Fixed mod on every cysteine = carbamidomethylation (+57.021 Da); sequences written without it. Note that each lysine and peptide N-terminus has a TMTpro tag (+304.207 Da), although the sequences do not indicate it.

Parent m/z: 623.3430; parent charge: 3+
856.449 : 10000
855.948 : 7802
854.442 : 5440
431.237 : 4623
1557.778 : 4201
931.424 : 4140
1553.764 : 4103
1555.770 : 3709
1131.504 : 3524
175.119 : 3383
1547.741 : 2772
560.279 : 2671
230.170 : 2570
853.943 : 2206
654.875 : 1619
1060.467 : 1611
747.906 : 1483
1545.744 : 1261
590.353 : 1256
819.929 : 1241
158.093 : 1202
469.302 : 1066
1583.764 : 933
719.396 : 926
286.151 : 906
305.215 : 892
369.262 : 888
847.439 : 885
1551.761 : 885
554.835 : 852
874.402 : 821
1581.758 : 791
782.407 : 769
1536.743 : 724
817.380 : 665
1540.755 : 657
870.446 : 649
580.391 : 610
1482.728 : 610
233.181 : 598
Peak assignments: y1+ +R = 175.119; y5+ = 431.237; y6+ +E = 560.279; y9+ +GAE = 817.380; y10+ +G = 874.402; y11+ +G = 931.424; y12+ +E = 1060.467; y13+ +A = 1131.504; b1++ +K = 369.262; b3++ +AE = 469.302; b6++ +GGG = 554.835; b7++ +A = 590.353; b8++ +E = 654.875; b9++ +E = 719.396; b10++ +G = 747.906; y1-NH3+ = 158.093; y3-NH3+ = 286.151; intact tag = 305.215
Sequence: KAEGGGAEEGAGAR [99%]
Modified residues: only the fixed ones; Chemical formula: C65[13C]14H132N20[15N]4O27; Intensity explained: 38%; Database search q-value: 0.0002; Residues the ladder does not order: A11-A13

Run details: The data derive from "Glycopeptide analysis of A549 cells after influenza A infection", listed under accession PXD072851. The sample: organism: Homo sapiens; influenza A virus; strain: A549; material: cells; fraction: F13. Enzyme used for proteolysis: trypsin. Fragmentation used: HCD.